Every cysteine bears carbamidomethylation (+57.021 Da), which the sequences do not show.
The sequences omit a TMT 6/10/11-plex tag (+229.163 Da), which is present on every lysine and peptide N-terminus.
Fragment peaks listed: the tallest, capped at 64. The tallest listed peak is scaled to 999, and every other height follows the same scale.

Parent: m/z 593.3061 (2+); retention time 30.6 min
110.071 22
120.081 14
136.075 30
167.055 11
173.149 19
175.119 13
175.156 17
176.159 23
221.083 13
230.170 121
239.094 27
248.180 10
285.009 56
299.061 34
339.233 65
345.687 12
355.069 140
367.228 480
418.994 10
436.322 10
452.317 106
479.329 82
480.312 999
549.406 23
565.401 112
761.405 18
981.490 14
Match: EM[Oxidation]LAAYGVS
Chance of being right: 90%
Calculated mass: 1184.5950 Da
Species: Oceanidesulfovibrio marinus
Order taken from the database: E1-A5, Y6-G7, V8-S9
Interpreted peaks:
761.405  b5
981.490  b7
136.075  imm. Y
230.170  cleaved tag

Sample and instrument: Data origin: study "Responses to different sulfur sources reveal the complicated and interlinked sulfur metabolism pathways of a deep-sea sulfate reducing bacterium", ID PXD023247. Source organism: Oceanidesulfovibrio marinus. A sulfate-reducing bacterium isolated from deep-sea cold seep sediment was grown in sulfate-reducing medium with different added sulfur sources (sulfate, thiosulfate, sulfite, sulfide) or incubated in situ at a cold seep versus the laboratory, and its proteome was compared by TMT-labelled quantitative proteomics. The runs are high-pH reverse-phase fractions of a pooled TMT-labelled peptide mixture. The sample: run type: fraction series; strain: CS1; material: cells. Proteolytic enzyme: trypsin. Acquired on Q Exactive Plus with HCD.